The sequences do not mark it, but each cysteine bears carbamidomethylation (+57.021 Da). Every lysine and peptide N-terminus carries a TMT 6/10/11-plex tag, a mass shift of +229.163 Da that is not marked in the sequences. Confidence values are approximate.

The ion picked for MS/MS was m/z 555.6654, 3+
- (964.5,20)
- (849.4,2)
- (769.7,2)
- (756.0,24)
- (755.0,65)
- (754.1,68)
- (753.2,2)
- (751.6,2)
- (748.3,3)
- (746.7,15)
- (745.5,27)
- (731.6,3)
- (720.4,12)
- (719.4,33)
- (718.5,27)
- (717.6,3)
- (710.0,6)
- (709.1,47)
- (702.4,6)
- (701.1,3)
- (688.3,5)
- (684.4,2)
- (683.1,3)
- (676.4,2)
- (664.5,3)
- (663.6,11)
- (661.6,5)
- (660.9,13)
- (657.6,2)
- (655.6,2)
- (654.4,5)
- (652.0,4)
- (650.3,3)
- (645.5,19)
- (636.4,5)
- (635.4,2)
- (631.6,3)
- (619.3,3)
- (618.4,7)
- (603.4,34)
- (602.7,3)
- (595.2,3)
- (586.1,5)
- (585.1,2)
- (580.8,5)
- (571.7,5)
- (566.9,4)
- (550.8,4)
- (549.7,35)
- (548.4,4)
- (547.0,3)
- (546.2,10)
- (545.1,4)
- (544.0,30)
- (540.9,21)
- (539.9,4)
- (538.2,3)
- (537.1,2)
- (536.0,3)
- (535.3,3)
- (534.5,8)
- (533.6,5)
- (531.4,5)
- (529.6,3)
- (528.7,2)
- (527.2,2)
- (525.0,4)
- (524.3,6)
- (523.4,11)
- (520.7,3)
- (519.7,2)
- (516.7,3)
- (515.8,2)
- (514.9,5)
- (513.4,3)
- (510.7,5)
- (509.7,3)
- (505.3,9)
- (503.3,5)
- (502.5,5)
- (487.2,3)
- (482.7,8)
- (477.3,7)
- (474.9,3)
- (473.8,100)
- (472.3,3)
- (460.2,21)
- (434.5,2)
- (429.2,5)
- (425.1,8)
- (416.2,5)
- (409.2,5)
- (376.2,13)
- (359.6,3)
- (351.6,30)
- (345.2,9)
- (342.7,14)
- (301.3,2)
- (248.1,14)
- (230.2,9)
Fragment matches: no ion series assigned
Top hit: unidentified

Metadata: The biological source of the sample is Homo sapiens. Experimental condition: material: formalin-fixed paraffin-embedded tumour tissue; clinical group: soft tissue sarcoma; mixed: 10 sarcoma patient samples plus pooled reference; fraction: high-pH fraction 04. The proteins underwent trypsin digestion. Instrument and fragmentation method: Orbitrap Fusion Lumos, CID. MS2 resolution: low (0.5 m/z tolerance).